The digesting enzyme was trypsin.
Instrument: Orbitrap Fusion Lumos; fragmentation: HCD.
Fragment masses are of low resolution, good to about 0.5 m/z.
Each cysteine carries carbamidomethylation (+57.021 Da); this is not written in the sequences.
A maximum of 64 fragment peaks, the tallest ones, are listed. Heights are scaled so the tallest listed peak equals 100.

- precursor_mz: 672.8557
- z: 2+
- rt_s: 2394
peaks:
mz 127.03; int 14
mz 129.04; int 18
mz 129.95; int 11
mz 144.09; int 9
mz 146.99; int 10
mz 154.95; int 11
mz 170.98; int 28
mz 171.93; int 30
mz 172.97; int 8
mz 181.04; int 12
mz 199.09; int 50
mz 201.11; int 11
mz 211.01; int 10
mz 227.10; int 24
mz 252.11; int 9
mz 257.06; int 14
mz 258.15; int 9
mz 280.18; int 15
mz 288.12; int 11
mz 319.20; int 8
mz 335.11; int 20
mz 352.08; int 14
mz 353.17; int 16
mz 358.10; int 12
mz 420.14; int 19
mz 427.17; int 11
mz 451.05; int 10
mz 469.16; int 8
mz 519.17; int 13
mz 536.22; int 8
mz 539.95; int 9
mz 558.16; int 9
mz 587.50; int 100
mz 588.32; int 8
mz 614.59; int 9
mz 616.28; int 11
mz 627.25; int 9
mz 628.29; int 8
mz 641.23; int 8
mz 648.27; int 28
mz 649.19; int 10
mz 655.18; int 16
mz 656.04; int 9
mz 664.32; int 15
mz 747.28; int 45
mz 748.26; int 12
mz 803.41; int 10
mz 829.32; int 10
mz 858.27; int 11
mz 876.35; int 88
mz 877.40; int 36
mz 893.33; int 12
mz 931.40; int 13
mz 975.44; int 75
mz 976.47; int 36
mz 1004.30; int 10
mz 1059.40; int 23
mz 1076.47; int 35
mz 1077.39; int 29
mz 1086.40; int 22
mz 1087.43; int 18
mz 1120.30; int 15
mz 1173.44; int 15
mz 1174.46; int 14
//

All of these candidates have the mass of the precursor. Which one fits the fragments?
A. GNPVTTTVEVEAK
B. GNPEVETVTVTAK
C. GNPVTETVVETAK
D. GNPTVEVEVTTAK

Final answer: D, GNPTVEVEVTTAK. Ion types: b and y; matched: 7 for A, 7 for B, 9 for C and 13 for D.

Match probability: 99%
Peak annotations: 129.04 = y1-H2O, 146.99 = y1, 154.95 = b2-NH3, 171.93 = b2, 319.20 = y3, 352.08 = b4-H2O, 420.14 = y4, 451.05 = b5-H2O, 469.16 = b5, 519.17 = y5, 587.50 = y11++, 648.27 = y6, 649.19 = y6 iso1, 747.28 = y7, 748.26 = y7 iso1, 876.35 = y8, 877.40 = y8 iso1, 975.44 = y9, 976.47 = y9 iso1, 1076.47 = y10, 1077.39 = y10 iso1, 1173.44 = y11, 1174.46 = y11 iso1